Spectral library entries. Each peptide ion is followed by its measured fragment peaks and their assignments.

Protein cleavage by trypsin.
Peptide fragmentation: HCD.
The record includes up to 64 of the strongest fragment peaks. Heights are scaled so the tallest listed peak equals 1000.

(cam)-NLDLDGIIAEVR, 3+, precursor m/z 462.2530
97.064 ... 96
99.043 ... 47
101.059 ... 34
101.070 ... 126
112.086 ... 46 imm. R-NH3
113.059 ... 45
115.050 ... 42
115.075 ... 38
115.086 ... 54
116.070 ... 39
120.080 ... 110
123.080 ... 77
127.050 ... 272
129.102 ... 35
133.085 ... 154
136.075 ... 38
139.075 ... 37
142.097 ... 81
143.117 ... 93
144.076 ... 150 a1
145.060 ... 35
146.059 ... 60
149.023 ... 37
157.133 ... 127 internal IA-CO
158.092 ... 115 y1-NH3
166.085 ... 75
169.085 ... 42
172.071 ... 135 b1
173.091 ... 48 internal AE-CO
175.118 ... 334 y1
177.112 ... 39
183.113 ... 61
185.128 ... 111 internal IA
198.123 ... 64
199.180 ... 48 internal II-CO
201.085 ... 99 internal AE
201.123 ... 144 internal LD-CO
212.138 ... 35
227.174 ... 34 internal II
229.116 ... 73 internal LD
240.132 ... 87
244.128 ... 43
257.159 ... 500 a2
268.129 ... 48 b2-NH3
274.186 ... 1000 y2
285.154 ... 157 b2
294.178 ... 36 y5²⁺
309.106 ... 64
314.169 ... 48 internal IAE
341.017 ... 75
355.159 ... 57
359.027 ... 295
383.154 ... 136 b3-NH3
385.217 ... 44 y3-H2O
400.180 ... 202 b3
401.175 ... 46
403.228 ... 310 y3
429.087 ... 85
457.237 ... 36 y4-NH3
474.265 ... 868 y4
565.257 ... 37
587.348 ... 497 y5
668.286 ... 74 b6-NH3
685.310 ... 46 b6
Confidence: 0.85